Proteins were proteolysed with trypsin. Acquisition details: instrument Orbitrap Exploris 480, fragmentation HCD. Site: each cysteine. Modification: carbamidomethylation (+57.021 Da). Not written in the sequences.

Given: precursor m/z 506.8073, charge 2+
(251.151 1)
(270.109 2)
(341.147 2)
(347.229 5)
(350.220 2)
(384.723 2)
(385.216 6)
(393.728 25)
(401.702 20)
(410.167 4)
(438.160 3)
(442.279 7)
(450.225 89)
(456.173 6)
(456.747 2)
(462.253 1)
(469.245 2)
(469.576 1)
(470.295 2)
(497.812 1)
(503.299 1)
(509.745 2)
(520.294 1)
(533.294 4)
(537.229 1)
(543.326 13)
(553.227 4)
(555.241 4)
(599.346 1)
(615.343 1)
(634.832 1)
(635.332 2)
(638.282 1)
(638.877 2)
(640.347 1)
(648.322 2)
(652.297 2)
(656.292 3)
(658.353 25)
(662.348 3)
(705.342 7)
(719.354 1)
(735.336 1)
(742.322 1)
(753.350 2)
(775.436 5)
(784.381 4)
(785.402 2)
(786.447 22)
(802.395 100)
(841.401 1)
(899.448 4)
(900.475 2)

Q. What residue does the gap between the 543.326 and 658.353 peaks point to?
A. Between the peaks lies a gap of 115.027, matching aspartate (D), for which the residue mass is 115.027.

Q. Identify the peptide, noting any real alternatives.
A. LLKDTPAVR - probable

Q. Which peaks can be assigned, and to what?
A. 384.723 = y7-H2O^2+, 385.216 = y7-NH3^2+, 393.728 = y7^2+, 442.279 = y4, 470.295 = b4, 543.326 = y5, 640.347 = y6-H2O, 658.353 = y6, 786.447 = y7
Likely interfering peptide: LPPGDADVTK/2 at m/z 506.77, with 347.229 = y3, 462.253 = y4, 533.294 = y5, 648.322 = y6, 705.342 = y7, 802.395 = y8, 899.448 = y9